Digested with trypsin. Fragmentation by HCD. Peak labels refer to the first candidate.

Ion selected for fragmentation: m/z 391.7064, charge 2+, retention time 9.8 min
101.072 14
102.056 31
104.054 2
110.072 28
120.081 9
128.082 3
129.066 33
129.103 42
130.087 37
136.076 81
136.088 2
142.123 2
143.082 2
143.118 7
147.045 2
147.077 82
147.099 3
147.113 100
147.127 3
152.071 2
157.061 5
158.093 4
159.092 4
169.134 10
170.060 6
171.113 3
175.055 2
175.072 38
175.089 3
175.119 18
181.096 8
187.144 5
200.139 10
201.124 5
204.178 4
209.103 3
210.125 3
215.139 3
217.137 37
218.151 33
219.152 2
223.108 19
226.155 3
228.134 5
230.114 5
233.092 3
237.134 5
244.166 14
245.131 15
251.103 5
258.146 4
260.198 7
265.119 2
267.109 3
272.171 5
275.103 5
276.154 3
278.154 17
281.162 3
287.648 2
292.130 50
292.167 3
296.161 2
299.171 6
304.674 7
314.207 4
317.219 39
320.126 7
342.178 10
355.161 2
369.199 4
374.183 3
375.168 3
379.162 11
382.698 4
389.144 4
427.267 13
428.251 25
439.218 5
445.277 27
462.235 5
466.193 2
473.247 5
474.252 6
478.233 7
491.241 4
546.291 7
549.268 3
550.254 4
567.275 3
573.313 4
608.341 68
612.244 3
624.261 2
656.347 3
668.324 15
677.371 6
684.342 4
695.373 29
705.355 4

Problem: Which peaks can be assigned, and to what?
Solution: {"y1 +K": 147.11, "y2 +A": 218.15, "y3 +V": 317.22, "y4 +Q": 445.28, "y5 +Y": 608.34, "y5²⁺": 304.67, "y6 +S": 695.37, "b2 +SS": 175.07, "b4 +YQ": 466.19, "y1-H2O": 129.10, "y1-NH3": 130.09, "y2-H2O": 200.14, "y2-NH3": 201.12, "y4-H2O": 427.27, "y4-NH3": 428.25, "y5-NH3²⁺": 296.16, "b2-H2O": 157.06, "b3-H2O": 320.13, "a2": 147.08, "prec-H2O²⁺": 382.70, "VA-CO internal": 143.12, "VA internal": 171.11, "SY-CO internal": 223.11, "QV internal": 228.13, "SY-H2O internal": 233.09, "SY internal": 251.10, "YQ internal": 292.13, "QVA internal": 299.17, "SYQ internal": 379.16, "YQVA internal": 462.24, "SYQV internal": 478.23, "immonium Q": 101.07, "immonium Y": 136.08, "y2 M+1": 219.15}

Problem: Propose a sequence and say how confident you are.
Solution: SSYQVAK [0.99]

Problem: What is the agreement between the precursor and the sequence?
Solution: The calculated m/z comes out at 391.7058, for an error of +1.6 ppm.

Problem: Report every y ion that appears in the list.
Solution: y1, y2, y3, y4, y5 and y6.

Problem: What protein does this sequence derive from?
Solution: Carnitine O-palmitoyltransferase 1, muscle isoform (CPT1B, Q92523), residues 532 to 538.

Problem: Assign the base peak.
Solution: Peak at m/z 147.113, assigned y1: the last residue (K), charge 1+.